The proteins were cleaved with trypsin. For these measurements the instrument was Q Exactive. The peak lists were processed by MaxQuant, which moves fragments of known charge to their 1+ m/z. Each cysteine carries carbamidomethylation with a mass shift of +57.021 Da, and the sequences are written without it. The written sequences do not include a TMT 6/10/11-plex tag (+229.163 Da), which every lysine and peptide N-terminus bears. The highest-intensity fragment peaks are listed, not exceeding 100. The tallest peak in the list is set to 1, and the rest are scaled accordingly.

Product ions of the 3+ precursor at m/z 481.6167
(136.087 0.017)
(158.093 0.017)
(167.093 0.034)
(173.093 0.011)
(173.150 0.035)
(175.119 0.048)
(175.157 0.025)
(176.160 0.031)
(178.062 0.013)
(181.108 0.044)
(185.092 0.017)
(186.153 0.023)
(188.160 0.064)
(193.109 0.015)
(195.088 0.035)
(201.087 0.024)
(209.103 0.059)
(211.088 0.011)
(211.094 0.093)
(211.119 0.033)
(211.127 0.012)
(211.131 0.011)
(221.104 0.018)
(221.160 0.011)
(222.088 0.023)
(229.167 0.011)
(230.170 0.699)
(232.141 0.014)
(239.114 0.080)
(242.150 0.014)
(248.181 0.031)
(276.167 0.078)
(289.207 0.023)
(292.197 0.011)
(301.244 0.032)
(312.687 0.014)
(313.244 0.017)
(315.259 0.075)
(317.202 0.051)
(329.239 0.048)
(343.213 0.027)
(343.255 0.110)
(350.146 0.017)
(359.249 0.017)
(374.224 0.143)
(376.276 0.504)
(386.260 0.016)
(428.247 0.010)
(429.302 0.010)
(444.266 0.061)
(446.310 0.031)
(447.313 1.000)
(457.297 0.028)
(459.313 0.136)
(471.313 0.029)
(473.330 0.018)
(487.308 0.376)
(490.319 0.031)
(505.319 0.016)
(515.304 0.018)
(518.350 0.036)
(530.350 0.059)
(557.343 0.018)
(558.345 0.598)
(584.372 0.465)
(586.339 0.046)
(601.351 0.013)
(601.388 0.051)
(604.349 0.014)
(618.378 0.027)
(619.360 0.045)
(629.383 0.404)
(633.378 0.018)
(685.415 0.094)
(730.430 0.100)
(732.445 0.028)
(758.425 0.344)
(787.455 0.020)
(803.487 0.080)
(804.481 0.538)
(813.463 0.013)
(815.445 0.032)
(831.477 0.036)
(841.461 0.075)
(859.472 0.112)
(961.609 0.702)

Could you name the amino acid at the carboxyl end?
K, that is, lysine.

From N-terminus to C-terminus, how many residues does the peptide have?
Residue count: 10.

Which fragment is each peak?
173.093 -> int AE-CO; 181.108 -> int HA-CO; 201.087 -> int AE; 209.103 -> int HA; 211.119 -> int TH-CO; 221.104 -> int TH-H2O; 230.170 -> whole tag; 239.114 -> int TH; 242.150 -> int GLA; 289.207 -> a1; 317.202 -> b1; 343.213 -> y4++; 359.249 -> y1-NH3; 374.224 -> b2; 376.276 -> y1; 429.302 -> y2-H2O; 447.313 -> y2; 459.313 -> a3; 487.308 -> b3; 530.350 -> a4; 558.345 -> b4; 584.372 -> y3; 601.388 -> a5; 629.383 -> b5; 685.415 -> y4; 730.430 -> a6; 758.425 -> b6; 831.477 -> a7; 841.461 -> b7-H2O; 859.472 -> b7

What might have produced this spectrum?
1. SGLAAETHAK (almost certain)